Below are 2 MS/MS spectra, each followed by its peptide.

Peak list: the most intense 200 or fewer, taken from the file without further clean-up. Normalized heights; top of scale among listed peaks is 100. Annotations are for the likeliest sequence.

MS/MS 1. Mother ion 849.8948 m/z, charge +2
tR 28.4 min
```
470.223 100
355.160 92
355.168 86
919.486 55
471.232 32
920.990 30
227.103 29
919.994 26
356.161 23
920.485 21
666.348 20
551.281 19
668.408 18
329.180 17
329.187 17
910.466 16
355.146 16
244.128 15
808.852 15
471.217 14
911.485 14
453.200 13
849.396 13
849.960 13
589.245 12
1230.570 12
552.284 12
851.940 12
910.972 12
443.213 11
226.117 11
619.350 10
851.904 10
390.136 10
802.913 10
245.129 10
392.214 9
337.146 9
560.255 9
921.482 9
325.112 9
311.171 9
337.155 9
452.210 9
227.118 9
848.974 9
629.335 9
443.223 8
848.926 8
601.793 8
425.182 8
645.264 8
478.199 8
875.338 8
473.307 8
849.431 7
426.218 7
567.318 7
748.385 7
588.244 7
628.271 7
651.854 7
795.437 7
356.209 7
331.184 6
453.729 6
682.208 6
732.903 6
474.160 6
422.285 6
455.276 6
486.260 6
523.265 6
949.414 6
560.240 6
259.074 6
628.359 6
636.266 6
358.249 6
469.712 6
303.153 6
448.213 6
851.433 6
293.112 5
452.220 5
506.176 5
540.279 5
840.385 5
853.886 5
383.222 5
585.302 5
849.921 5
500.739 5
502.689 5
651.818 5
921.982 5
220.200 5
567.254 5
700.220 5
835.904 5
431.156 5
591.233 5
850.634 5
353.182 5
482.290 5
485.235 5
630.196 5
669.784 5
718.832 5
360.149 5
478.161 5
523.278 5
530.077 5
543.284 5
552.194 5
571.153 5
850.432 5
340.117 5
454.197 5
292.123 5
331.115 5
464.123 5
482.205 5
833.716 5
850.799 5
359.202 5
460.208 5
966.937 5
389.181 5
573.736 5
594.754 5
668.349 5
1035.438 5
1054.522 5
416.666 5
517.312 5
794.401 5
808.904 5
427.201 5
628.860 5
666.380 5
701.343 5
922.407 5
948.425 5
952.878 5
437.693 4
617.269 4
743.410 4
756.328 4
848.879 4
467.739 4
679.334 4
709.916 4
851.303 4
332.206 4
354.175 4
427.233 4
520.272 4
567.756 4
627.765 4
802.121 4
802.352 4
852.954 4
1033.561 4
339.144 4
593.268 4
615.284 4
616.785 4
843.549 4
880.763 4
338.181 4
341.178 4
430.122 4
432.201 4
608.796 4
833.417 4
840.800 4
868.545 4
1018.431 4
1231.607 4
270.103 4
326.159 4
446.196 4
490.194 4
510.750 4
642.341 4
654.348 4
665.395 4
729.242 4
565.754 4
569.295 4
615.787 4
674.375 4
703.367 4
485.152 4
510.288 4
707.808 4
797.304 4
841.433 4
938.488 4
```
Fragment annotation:
244.128  y2 +QP
470.223  y4 +PE
569.295  y5 +V
666.348  y6 +P
794.401  y7 +Q
1054.522  y9 +PY
425.182  b4
588.244  b5 +Y
645.264  b6 +G
226.117  y2-H2O
227.103  y2-NH3
355.160  y3-H2O
452.210  y4-H2O
453.200  y4-NH3
551.281  y5-H2O
617.269  a6
389.181  internal-PYQ
585.302  internal-PYQPV
356.161  y3-H2O isotope
552.284  y5-H2O isotope
Best match: FGYGYGPYQPVPEQP
Certainty: 90%
Not ruled out: none

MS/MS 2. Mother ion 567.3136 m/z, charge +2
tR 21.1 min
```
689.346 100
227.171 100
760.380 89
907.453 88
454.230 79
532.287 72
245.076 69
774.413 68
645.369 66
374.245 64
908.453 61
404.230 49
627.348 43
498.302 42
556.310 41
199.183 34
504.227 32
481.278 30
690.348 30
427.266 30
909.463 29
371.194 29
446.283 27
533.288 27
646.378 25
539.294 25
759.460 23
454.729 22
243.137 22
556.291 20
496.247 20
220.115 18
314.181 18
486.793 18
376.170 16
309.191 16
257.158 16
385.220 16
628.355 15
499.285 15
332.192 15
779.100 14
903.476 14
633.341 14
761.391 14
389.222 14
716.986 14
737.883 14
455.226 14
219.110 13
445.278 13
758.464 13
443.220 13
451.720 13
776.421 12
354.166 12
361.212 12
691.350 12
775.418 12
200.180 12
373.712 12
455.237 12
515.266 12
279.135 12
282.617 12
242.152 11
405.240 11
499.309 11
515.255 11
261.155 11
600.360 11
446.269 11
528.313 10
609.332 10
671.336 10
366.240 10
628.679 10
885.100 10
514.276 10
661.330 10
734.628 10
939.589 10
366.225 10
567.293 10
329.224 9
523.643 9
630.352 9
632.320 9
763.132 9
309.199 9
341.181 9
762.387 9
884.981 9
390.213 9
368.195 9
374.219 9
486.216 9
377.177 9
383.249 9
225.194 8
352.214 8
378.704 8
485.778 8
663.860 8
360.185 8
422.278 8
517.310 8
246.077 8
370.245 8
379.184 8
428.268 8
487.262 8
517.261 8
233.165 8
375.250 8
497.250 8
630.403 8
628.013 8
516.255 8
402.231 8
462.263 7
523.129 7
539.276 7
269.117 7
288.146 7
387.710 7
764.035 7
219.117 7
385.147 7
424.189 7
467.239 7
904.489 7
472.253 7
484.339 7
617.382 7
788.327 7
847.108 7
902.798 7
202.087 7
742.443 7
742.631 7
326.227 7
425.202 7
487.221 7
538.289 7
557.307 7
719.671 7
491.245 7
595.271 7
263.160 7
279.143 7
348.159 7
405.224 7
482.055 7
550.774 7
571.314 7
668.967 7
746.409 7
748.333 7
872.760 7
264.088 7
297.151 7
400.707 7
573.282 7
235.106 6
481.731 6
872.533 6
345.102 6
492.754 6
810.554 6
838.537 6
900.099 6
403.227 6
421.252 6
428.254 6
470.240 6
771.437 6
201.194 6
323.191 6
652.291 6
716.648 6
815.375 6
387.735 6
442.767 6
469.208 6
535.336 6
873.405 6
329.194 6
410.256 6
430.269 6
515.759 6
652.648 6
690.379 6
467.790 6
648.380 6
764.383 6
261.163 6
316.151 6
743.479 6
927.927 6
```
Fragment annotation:
376.170  y3 +LED
504.227  y4 +Q
632.320  y5 +K
689.346  y6 +G
760.380  y7 +A
907.453  y8 +F
454.230  y8^2+
227.171  b2 +LI
374.245  b3 +F
445.278  b4 +A
630.403  b6 +GK
758.464  b7 +Q
245.076  y2-H2O
486.216  y4-H2O
671.336  y6-H2O
427.266  b4-H2O
199.183  a2
257.158  internal-AGK
314.181  internal-GKQ
370.245  internal-KQL
371.194  internal-QLE
385.220  internal-AGKQ
404.230  internal-FAGK
499.285  internal-KQLE
246.077  y2-H2O isotope
375.250  b3 isotope
377.177  y3 isotope
428.268  b4-H2O isotope
454.729  y8^2+ isotope
690.348  y6 isotope
691.350  y6 2nd isotope
908.453  y8 isotope
909.463  y8 2nd isotope
Best match: LIFAGKQLED
Certainty: 99%
Not ruled out: none

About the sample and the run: Digestion was done with trypsin. These spectra were measured on timsTOF SCP.